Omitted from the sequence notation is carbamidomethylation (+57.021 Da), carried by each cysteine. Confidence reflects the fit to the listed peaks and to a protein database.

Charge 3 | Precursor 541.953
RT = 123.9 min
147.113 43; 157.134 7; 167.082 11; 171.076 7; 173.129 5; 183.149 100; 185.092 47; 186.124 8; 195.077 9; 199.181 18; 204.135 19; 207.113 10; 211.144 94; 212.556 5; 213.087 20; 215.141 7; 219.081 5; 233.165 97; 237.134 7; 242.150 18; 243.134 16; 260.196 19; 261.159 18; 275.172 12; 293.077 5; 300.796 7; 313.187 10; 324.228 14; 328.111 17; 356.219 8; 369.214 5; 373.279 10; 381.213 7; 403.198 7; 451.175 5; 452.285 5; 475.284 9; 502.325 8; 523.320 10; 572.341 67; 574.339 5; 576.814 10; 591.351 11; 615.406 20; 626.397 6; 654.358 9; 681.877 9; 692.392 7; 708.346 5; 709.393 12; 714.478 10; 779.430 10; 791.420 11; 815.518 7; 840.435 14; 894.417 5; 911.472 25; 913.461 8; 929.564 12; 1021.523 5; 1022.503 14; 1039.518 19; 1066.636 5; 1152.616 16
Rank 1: DPDMVHNTVLELIK
Confidence: confident, 99%
Modifications: none | Chemical formula: C71H118N18O23S | Monoisotopic mass: 1622.8338 Da | Cleavages seen: 11 of 13 | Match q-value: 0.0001 | Species: Rattus norvegicus | Precursor neutral mass: 1622.837 Da | Order taken from the database: D1-P2, M4-V5
Fragment assignments: y1 at 147.113, a2 at 185.092, b2-18 at 195.077, b2 at 213.087, y2 at 260.196, b3 at 328.111, int(LEL) at 356.219, y3 at 373.279, y4 at 502.325, y10-18^2 at 574.339, y5 at 615.406, y6 at 714.478, y7 at 815.518, y8 at 929.564, y9 at 1066.636
Likely also present: LFPLIQAMHPSLAGK [z=3] - y2 at 204.135, b2 at 261.159, y3 at 275.172, y5 at 475.284, y6 at 572.341, y7 at 709.393, y8 at 840.435, y9 at 911.472, y11 at 1152.616

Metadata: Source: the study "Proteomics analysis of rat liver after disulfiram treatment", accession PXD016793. The sample originates from Rattus norvegicus. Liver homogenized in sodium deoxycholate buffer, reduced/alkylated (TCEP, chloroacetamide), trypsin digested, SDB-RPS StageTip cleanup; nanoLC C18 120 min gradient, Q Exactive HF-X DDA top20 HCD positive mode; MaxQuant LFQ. The sample: strain: Sprague-Dawley; material: liver; treatment: disulfiram; dose: 100 mg/kg body weight; medium: standard diet; time: 12 weeks. The sample was digested using trypsin. Note that fragmentation was by HCD.